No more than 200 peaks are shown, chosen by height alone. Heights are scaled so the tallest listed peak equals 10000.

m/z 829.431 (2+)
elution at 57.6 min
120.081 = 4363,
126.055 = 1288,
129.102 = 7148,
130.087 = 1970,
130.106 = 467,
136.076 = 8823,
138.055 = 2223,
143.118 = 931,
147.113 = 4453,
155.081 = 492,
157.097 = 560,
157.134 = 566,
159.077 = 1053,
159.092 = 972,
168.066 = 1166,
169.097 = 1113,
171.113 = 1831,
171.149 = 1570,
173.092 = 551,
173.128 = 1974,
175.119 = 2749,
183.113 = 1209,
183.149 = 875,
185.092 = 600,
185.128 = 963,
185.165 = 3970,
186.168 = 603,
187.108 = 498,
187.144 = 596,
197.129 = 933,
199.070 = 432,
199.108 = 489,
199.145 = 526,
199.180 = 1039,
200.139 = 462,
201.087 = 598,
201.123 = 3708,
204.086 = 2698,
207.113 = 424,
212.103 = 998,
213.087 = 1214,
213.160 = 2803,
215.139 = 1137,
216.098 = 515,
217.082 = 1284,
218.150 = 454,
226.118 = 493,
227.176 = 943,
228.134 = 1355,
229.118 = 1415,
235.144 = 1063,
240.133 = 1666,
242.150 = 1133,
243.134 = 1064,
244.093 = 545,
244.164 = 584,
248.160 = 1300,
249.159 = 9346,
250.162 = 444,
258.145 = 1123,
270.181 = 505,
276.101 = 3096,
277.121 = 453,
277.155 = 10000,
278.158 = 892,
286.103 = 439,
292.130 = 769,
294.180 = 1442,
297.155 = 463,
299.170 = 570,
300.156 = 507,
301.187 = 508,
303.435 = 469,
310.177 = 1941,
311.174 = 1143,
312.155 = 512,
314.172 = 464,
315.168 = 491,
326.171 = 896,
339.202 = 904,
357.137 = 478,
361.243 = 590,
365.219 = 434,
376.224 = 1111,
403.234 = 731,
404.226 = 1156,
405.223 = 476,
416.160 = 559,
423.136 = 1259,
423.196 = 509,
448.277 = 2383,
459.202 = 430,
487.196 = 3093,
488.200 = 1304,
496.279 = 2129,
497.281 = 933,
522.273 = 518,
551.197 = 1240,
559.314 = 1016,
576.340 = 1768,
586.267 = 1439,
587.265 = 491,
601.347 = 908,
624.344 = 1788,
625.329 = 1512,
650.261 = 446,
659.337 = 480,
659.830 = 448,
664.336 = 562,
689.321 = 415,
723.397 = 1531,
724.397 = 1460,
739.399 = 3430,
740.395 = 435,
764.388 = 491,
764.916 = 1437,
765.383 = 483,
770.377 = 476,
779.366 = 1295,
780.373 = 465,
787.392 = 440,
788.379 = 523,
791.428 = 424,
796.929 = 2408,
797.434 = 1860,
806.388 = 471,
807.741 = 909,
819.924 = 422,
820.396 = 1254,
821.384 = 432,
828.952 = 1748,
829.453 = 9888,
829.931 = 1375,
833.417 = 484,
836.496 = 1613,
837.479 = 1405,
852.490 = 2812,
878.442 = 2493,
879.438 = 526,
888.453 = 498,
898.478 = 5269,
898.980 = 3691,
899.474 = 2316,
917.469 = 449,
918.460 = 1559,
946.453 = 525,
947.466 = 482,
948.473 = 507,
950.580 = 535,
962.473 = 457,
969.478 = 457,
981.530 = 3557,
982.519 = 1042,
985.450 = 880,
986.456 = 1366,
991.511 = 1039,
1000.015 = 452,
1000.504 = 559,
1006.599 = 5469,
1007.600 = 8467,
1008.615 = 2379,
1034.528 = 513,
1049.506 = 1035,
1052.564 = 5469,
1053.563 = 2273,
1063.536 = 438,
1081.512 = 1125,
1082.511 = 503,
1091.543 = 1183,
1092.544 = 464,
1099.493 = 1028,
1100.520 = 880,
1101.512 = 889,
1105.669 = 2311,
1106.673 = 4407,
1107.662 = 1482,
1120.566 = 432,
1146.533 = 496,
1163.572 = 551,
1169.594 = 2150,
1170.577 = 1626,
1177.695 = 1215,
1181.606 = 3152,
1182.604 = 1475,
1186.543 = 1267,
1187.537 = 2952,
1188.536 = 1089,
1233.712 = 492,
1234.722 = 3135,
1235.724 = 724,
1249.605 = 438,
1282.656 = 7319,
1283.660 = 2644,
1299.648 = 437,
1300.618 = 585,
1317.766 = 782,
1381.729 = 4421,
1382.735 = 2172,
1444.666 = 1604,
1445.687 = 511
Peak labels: 129.102: y1-H2O; 130.087: y1-NH3; 130.106: y1-H2O M+1; 136.076: Imm-Y; 147.113: y1; 248.160: y2; 249.159: a2; 250.162: a2 M+1; 277.155: b2; 278.158: b2 M+1; 314.172: internal-AEL; 361.243: y3; 376.224: b3; 448.277: y4; 559.314: y5-NH3; 576.340: y5; 659.337: b6-H2O; 739.399: y6; 764.388: y13-NH3++; 788.379: b7-H2O; 806.388: b7; 852.490: y7; 981.530: y8; 1052.564: y9; 1053.563: y9 M+1; 1181.606: y10; 1182.604: y10 M+1; 1282.656: y11; 1283.660: y11 M+1; 1381.729: y12; 1382.735: y12 M+1
Peptide call: LYVTEAELYQSLTK
Reliability: 0.90
Formula: C76H120N16O25
Calculated monoisotopic mass: 1656.8611 Da
Bond coverage: 12 of 13
Protein: Spectrin alpha chain, non-erythrocytic 1 (Sptan1, A0A2B4S4N9)
Protein positions: 2465-2478
Residues whose order the peaks leave open: L1-Y2

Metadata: Digestion protease: trypsin. Spectra were acquired by HCD fragmentation.